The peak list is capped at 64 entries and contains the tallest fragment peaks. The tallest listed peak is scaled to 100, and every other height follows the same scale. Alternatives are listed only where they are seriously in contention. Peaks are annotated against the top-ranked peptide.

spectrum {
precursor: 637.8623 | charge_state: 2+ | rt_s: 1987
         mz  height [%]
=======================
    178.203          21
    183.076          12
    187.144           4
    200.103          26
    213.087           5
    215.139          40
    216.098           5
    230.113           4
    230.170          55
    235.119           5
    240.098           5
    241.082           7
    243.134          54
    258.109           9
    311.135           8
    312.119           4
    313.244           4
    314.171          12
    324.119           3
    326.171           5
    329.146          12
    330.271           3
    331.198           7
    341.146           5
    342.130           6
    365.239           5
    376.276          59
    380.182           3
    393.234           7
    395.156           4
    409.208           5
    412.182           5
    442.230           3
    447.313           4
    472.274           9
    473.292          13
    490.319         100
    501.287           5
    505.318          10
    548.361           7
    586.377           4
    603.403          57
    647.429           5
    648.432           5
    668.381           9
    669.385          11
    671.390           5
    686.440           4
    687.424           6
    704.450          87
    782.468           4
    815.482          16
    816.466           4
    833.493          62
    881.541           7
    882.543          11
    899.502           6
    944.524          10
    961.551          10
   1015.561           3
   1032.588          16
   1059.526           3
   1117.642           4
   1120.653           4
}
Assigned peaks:
internal AQ: 200.103
a2: 215.139
internal QE-CO: 230.113
whole tag: 230.170
internal QE-H2O: 240.098
b2: 243.134
internal QE: 258.109
internal EAQ-H2O: 311.135
b3: 314.171
internal EAQ: 329.146
y1: 376.276
b4: 442.230
y6-H2O++: 472.274
y2-NH3: 473.292
y2: 490.319
y3-NH3: 586.377
y3: 603.403
y4-H2O: 686.440
y4-NH3: 687.424
y4: 704.450
y5-H2O: 815.482
y5-NH3: 816.466
y5: 833.493
y6-NH3: 944.524
y6: 961.551
y7-NH3: 1015.561
y7: 1032.588
Top hit: LEAQETLNK(tmt)
Match probability: 99%
Alternatives: nothing close
Modified residues: a TMT 6/10/11-plex tag on K9; Elemental formula: C52[13C]4H96N13[15N]O19; Calculated monoisotopic mass: 1273.7081 Da; Precursor error: +1.5 ppm; Explained intensity: 75%; Backbone bonds with an ion: 7 of 8; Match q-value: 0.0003; Protein match: Golgi integral membrane protein 4 (Golim4, Q8BXA1); Location: 94-102; Protein's organism: Mus musculus; Residues whose order the peaks leave open: L1-E2

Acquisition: Organism of origin: Mus musculus. Protein cleavage by trypsin. Spectra were recorded on Orbitrap Fusion Lumos using HCD fragmentation.